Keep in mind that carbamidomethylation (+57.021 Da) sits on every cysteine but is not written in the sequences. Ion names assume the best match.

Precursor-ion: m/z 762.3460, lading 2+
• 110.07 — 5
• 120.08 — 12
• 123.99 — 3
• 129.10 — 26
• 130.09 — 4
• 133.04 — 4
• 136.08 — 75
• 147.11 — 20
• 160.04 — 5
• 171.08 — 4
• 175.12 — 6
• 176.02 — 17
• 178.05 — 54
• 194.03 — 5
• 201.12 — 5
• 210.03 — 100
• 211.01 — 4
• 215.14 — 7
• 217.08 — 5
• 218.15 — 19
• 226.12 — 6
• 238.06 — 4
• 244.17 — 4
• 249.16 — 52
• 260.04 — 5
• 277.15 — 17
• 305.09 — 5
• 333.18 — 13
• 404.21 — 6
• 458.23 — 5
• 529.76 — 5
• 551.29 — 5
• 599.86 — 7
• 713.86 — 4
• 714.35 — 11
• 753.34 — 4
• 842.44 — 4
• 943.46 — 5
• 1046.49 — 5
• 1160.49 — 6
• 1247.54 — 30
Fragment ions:
y(1) +K 147.11
y(2) +A 218.15
y(3) +N[Deamidated] 333.18
y(4) +A 404.21
y(5) +F 551.29
y(6) +Y 714.35
y(8) +TQ 943.46
y(10) +GC 1160.49
y(11) +S 1247.54
b(2) +YL 277.15
y(1)-18 129.10
y(1)-17 130.09
y(2)-17 201.12
a(2) 249.16
parent-18(2+) 753.34
Imm-F 120.08
Imm-C(cam) 133.04
Imm-Y 136.08
Candidates: {"YLSGCTQYFAN[Deamidated]AK": 0.99}
Calculated monoisotopic mass: 1522.6762 Da
Precursor error: +0.8 ppm
Intensity explained: 54%
Protein's organism: Drosophila melanogaster
Observed mass: 1522.677 Da

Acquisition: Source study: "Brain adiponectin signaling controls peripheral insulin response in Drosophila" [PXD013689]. Organism: Drosophila melanogaster. The sample: material: whole larvae lysate; extract: anti-Myc immunoprecipitation. The peptides come from proteins digested with trypsin. The instrument used was Q Exactive.